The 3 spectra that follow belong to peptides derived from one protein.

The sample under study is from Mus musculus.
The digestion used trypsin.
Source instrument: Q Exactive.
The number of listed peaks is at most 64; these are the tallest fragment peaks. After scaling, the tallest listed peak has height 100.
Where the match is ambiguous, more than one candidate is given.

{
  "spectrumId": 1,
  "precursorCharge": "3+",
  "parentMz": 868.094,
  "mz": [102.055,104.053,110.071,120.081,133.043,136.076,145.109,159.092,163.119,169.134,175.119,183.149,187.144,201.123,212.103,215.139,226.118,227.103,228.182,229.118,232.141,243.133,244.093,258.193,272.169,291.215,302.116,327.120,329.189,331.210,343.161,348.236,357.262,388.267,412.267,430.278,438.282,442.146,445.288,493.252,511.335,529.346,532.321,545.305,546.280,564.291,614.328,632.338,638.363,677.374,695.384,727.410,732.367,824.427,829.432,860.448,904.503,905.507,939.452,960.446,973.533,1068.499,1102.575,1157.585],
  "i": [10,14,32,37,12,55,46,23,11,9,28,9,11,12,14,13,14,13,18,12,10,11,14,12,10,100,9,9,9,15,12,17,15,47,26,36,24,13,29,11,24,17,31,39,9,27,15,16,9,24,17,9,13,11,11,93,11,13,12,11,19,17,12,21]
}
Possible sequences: {"[iTRAQ4plex]-SVVDSLDIESMTIEDEYSGPK[iTRAQ4plex]": "99%"}
Fragment matches: 291.215 = y1, 860.448 = b7, 136.076 = imm(Y), 388.267 = y2, 145.109 = tag ion, 545.305 = b4, 430.278 = b3, 532.321 = y4, 445.288 = y3, 412.267 = b3-H2O, 677.374 = y5-H2O, 973.533 = b8, 1068.499 = y8, 695.384 = y5, 632.338 = b5, 614.328 = b5-H2O, 331.210 = b2, 104.053 = imm(M), 215.139 = TI internal, 201.123 = SL internal, 1102.575 = b9, 939.452 = y7, 229.118 = LD internal, 187.144 = TI-CO internal, 824.427 = y6, 243.133 = IE internal, 232.141 = b1, 102.055 = imm(E), 727.410 = b6-H2O

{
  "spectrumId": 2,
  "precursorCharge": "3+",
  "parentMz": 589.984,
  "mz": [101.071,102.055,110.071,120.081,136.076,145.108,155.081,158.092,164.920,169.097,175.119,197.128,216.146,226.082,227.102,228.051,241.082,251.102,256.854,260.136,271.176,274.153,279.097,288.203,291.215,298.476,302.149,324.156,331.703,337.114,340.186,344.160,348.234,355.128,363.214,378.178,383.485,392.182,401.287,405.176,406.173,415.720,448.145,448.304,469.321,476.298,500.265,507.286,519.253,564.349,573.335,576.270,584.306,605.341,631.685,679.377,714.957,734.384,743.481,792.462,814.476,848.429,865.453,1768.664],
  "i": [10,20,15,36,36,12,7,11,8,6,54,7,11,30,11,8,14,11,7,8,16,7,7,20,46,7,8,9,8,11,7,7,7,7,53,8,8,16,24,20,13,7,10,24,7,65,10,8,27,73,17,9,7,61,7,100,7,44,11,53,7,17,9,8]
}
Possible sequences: {"[iTRAQ4plex]-AFLEENQLDYIIR": "99%"}
Fragment matches: 679.377 = y5, 564.349 = y4, 476.298 = b3, 605.341 = b4, 175.119 = y1, 792.462 = y6, 363.214 = b2, 734.384 = b5, 120.081 = imm(F), 136.076 = imm(Y), 401.287 = y3, 448.304 = a3, 288.203 = y2, 102.055 = imm(E), 848.429 = b6, 271.176 = y2-NH3, 392.182 = LDY internal, 145.108 = tag ion, 158.092 = y1-NH3, 216.146 = b1, 251.102 = DY-CO internal, 101.071 = imm(Q), 279.097 = DY internal, 584.306 = precursor-NH3+++

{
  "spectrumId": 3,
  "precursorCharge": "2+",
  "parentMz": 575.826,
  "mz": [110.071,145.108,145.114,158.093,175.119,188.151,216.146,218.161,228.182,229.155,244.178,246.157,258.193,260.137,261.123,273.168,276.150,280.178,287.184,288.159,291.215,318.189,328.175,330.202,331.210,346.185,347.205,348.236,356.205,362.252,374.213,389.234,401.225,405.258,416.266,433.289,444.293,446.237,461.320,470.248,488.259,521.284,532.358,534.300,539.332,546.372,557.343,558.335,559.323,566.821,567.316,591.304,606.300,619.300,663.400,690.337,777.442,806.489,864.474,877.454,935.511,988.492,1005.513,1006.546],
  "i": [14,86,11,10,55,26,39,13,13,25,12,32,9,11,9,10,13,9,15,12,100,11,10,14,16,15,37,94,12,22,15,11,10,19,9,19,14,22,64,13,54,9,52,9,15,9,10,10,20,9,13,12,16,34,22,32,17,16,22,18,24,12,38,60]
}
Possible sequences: {"[iTRAQ4plex]-AASNMALGK[iTRAQ4plex]": "99%"}
Fragment matches: 291.215 = y1, 348.236 = y2, 145.108 = tag ion, 461.320 = y3, 488.259 = b4, 532.358 = y4, 216.146 = b1, 619.300 = b5, 690.337 = b6, 188.151 = a1, 935.511 = y8, 663.400 = y5, 864.474 = y7, 777.442 = y6, 331.210 = y2-NH3, 287.184 = b2, 374.213 = b3, 444.293 = y3-NH3, 567.316 = precursor-NH3++, 470.248 = b4-H2O, 591.304 = a5, 356.205 = b3-H2O, 566.821 = precursor-H2O++

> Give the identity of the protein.
Serine/threonine-protein phosphatase 5 (Ppp5c, Q60676).

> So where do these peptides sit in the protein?
AASNMALGK (103-111), SVVDSLDIESMTIEDEYSGPK (160-180), AFLEENQLDYIIR (413-425).

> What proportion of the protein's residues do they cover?
Together they cover 43 out of 499 residues (9%).